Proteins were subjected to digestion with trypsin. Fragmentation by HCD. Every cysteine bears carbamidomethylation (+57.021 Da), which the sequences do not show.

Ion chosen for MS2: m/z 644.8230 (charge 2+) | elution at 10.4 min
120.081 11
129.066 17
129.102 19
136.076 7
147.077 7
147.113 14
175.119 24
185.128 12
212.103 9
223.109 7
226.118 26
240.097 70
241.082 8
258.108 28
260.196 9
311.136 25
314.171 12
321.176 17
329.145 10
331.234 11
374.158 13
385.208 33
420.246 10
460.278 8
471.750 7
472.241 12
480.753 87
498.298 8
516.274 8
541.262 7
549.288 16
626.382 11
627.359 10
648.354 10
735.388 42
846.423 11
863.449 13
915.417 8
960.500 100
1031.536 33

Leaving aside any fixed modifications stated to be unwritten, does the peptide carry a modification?
Negative.

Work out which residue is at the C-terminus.
Lysine [K].

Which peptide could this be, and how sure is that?
EQAPQSVEVSSK [99%]

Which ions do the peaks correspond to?
| m/z | ion |
|---|---|
| 129.102 | y1-18 |
| 147.113 | y1 |
| 226.118 | int PQ |
| 240.097 | b2-18 |
| 241.082 | b2-17 |
| 258.108 | b2 |
| 311.136 | b3-18 |
| 321.176 | y3 |
| 329.145 | b3 |
| 420.246 | y4 |
| 471.750 | y9-18^2+ |
| 472.241 | y9-17^2+ |
| 480.753 | y9^2+ |
| 516.274 | y10^2+ |
| 541.262 | int PQSVE |
| 549.288 | y5 |
| 648.354 | y6 |
| 735.388 | y7 |
| 846.423 | y8-17 |
| 863.449 | y8 |
| 960.500 | y9 |
| 1031.536 | y10 |

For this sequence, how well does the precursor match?
Computed m/z 644.8226, giving +0.6 ppm error.

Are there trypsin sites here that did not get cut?
No site was missed.

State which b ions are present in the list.
b2 and b3.